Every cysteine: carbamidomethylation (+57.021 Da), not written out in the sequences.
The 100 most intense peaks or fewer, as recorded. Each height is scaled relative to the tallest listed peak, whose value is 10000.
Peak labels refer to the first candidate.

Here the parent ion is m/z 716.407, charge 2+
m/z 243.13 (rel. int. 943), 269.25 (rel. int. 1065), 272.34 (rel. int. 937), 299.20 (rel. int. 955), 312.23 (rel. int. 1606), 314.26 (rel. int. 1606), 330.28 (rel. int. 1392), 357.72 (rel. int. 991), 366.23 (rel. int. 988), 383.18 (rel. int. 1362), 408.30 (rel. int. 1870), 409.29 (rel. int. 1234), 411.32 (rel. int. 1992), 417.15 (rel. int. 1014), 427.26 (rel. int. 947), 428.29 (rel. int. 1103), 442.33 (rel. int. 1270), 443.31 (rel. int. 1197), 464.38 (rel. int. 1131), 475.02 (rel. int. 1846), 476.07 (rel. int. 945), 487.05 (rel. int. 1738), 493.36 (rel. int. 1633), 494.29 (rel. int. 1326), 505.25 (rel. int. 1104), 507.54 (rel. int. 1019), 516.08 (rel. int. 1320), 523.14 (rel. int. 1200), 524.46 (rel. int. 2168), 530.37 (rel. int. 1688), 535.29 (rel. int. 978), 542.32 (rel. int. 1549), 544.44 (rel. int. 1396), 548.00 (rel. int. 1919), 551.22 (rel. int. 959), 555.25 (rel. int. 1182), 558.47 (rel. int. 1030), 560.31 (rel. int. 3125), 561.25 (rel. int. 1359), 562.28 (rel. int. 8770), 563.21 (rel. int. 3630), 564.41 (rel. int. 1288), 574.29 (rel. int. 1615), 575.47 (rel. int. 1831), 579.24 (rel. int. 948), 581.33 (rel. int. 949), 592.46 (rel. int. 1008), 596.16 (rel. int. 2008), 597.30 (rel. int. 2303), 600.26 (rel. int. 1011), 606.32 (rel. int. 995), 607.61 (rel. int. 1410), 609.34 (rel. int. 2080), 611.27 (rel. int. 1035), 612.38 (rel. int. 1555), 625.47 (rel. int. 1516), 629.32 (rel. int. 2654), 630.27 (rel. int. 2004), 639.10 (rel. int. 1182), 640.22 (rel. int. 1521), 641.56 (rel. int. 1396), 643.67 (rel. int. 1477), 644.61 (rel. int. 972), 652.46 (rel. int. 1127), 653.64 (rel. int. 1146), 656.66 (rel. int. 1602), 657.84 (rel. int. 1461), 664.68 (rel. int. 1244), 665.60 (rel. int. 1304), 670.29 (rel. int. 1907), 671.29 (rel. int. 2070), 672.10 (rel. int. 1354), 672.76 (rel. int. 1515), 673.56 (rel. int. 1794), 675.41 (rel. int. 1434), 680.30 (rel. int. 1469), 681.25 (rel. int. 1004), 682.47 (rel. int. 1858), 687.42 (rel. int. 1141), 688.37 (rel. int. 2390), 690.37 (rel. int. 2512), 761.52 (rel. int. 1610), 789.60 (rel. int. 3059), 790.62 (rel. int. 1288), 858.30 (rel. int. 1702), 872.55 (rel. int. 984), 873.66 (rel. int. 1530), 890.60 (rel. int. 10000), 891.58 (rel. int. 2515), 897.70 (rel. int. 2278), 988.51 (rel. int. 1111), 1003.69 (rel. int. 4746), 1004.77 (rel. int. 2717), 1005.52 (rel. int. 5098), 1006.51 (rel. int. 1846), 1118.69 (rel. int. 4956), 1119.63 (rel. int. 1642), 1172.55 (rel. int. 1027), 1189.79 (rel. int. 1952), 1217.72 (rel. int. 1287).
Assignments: 243.13 -> b2, 312.23 -> b3-H2O, 330.28 -> b3, 411.32 -> b4-H2O, 524.46 -> b5-H2O, 542.32 -> b5, 574.29 -> y5, 625.47 -> b6-H2O, 675.41 -> y6, 789.60 -> y7, 790.62 -> y7 13C, 890.60 -> y8, 891.58 -> y8 13C, 1003.69 -> y9, 1004.77 -> y9 13C, 1189.79 -> y11
Match: LESVITNTSQVLK (prob. 99%)
Modifications: none | Calculated mass: 1430.7981 Da | Share of listed intensity explained: 23% | Bond coverage: 7 of 12 | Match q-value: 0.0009 | Protein: Immunodominant antigen (TCDM_05424, V5AYZ2) | Location: 559-571 | Species: Trypanosoma cruzi | Measured neutral mass: 1430.799 Da | Stretches of unproven order: L1-E2, S9-K13

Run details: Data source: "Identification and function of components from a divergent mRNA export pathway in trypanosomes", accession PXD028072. The sample under study is from Trypanosoma cruzi Dm28c. The sample: strain: Dm28c; treatment: pull-down bait TceIF4AIII. Protease: trypsin. The mass spectrometer was LTQ Orbitrap XL ETD. Expect fragment mass errors of up to 0.5 m/z.